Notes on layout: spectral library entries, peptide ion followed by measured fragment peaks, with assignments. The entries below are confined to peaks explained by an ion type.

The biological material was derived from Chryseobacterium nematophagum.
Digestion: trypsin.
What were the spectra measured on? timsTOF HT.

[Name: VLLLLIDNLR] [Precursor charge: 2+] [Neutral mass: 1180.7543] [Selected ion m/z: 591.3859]
m/e	I	label
326.24	0.031	b3
340.26	0.067	internal-LLL
402.25	0.266	y3
439.33	0.051	b4
500.25	0.089	y4-NH3
517.27	0.118	y4
630.36	0.407	y5
725.43	0.033	y6-H2O
743.44	1.000	y6
839.50	0.057	y7-NH3
856.53	0.539	y7
969.61	0.584	y8
1082.68	0.023	y9
END
Posterior probability: 0.99

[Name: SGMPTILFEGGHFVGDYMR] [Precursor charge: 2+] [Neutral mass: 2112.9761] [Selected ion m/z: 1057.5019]
m/e	I	label
456.20	0.056	b5-H2O
469.22	0.180	y3
559.29	0.078	a6
569.27	0.288	b6-H2O
587.28	0.272	b6
641.27	0.218	y5
700.37	0.104	b7
740.34	0.087	y6
847.44	0.178	b8
910.94	0.053	y16-H2O^2
985.47	0.083	y17^2
1024.47	0.066	y8
1048.49	0.068	precursor-H2O^2
1081.49	0.058	y9
1138.51	0.276	y10
1227.57	0.049	b12
1267.55	0.110	y11
1414.62	0.207	y12
1527.70	0.264	y13
1838.90	1.000	y16
1969.95	0.118	y17
END
Posterior probability: 0.99